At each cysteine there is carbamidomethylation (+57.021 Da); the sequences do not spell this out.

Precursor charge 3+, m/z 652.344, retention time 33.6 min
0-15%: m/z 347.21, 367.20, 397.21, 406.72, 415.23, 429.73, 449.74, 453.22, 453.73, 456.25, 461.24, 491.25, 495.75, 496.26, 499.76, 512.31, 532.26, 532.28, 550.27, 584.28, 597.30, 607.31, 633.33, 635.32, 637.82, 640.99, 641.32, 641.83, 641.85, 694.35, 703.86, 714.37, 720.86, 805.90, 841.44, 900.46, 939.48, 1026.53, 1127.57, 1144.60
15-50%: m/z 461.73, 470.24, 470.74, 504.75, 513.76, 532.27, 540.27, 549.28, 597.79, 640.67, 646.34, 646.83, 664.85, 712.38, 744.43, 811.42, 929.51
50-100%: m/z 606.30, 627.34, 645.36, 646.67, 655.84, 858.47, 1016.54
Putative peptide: unidentified
Precursor neutral mass: 1954.010 Da

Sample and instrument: The sample derives from Candidatus Lokiarchaeum ossiferum. Sample conditions: material: formaldehyde-crosslinked cell lysate; treatment: IgG beads (control); extract: immunoprecipitation, on-bead digest. Protease: trypsin. Instrument | timsTOF HT.